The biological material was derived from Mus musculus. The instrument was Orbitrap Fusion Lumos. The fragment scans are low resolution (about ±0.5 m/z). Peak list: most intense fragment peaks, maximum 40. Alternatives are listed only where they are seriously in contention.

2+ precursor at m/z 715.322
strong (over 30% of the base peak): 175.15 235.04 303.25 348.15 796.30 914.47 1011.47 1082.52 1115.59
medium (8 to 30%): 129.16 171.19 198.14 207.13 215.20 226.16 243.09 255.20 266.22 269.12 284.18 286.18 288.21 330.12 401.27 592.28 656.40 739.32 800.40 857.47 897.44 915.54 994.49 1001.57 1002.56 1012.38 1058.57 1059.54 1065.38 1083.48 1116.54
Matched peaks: 175.15 [y1] | 303.25 [y2] | 592.28 [y5] | 739.32 [y6] | 796.30 [y7] | 897.44 [y8] | 1011.47 [y9] | 1082.52 [y10] | 235.04 [b2] | 348.15 [b3] | 286.18 [y2-NH3] | 1065.38 [y10-NH3] | 330.12 [b3-H2O] | 994.49 [b10-H2O] | 207.13 [a2] | 401.27 [b4-H2O or y3-NH3] | 1083.48 [y10 isotope]
Putative IDs: {"M(+15.99)SLANTGFSSDQR": "99%"}
Elemental formula: C57H92N18O23S
Calculated mass: 1428.6303 Da
Intensity explained: 53%
Cleavages seen: 9 of 12
Protein match: Ras-specific guanine nucleotide-releasing factor 1 (Rasgrf1, P27671)
Organism: Mus musculus
Neutral mass: 1428.629 Da